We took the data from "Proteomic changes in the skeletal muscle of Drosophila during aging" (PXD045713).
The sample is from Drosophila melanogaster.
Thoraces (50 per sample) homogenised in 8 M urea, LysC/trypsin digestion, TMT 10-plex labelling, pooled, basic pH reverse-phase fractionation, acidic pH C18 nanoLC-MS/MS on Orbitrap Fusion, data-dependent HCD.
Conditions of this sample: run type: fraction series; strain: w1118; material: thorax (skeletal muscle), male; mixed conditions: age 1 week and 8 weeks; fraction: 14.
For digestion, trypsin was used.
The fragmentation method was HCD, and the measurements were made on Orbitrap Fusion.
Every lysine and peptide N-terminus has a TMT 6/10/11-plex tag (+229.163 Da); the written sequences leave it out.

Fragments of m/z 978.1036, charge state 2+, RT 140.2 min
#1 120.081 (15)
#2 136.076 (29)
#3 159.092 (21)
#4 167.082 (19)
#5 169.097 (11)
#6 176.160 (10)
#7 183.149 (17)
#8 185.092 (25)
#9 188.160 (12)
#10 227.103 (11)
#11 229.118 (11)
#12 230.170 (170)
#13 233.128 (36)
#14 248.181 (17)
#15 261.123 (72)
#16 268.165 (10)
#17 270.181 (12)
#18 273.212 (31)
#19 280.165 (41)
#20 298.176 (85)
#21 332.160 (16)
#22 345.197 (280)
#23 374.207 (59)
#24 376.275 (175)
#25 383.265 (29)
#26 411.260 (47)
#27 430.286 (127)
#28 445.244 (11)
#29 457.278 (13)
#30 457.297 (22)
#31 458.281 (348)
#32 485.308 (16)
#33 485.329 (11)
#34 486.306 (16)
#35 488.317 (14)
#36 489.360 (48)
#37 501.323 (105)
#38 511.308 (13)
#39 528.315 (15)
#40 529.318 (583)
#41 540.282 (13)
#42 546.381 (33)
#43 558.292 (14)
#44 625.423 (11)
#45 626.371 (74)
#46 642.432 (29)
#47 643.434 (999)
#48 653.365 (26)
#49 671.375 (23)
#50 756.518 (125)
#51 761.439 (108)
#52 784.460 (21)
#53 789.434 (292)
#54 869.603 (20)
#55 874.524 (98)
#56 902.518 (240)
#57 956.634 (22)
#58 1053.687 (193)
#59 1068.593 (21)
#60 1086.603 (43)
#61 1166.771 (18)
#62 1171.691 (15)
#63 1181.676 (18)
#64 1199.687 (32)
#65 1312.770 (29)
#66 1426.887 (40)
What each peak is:
376.275	y1 +K
489.360	y2 +L
546.381	y3 +G
643.434	y4 +P
756.518	y5 +I
869.603	y6 +I
956.634	y7 +S
1053.687	y8 +P
1166.771	y9 +L
1426.887	y11 +PY
345.197	b1 +D
458.281	b2 +L
529.318	b3 +A
626.371	b4 +P
789.434	b5 +Y
902.518	b6 +L
1086.603	b8 +PS
1199.687	b9 +I
1312.770	b10 +I
625.423	y4-H2O
511.308	b3-H2O
1068.593	b8-H2O
1181.676	b9-H2O
430.286	a2
501.323	a3
761.439	a5
874.524	a6
1171.691	a9
167.082	internal PS-H2O
169.097	internal AP
185.092	internal PS
233.128	internal PY-CO
261.123	internal PY
268.165	internal IPG
280.165	internal LPS-H2O
298.176	internal LPS
332.160	internal APY
374.207	internal PYL
411.260	internal LPSI
445.244	internal LAPY
558.292	internal PYLPS
671.375	internal PYLPSI
136.076	imm Y
230.170	intact tag
Candidates, best first:
#1 DLAPYLPSIIPGLK (99%)
Modifications: only the fixed ones
Explained intensity: 93%
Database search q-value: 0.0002
From protein: Lethal (3) 80Fj, isoform A (l(3)80Fj, Q7PLL6)
Species: Drosophila melanogaster
Stretches of unproven order: none